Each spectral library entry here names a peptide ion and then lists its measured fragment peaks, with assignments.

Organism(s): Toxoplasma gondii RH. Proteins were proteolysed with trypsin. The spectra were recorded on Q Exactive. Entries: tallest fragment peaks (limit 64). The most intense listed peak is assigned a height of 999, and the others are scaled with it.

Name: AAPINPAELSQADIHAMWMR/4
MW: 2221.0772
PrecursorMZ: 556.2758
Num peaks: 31
105.07 178
110.07 198 immonium H
115.09 562 a2
143.08 358 b2
169.10 83 internal AP
175.12 97 y1
183.15 477 internal PI-CO
211.14 229 internal PI
212.10 105 internal NP
215.14 76
216.10 287 internal SQ
247.14 197
298.14 207 internal PAE
325.19 999 internal PIN
416.19 384 y6^2
467.26 352 b5
472.73 224 y7^2
492.24 208 y3
493.28 92 internal PINPA
565.76 309 y9^2
621.28 361 y10-NH3^2
622.32 382 internal PINPAE
623.28 227 y4
673.31 530 y11^2
694.32 492 y5
729.85 92 y12^2
831.37 591 y6
944.45 188 y7
1059.48 91 y8
1060.49 102 y8 13C
1130.52 245 y9
Confidence: 99%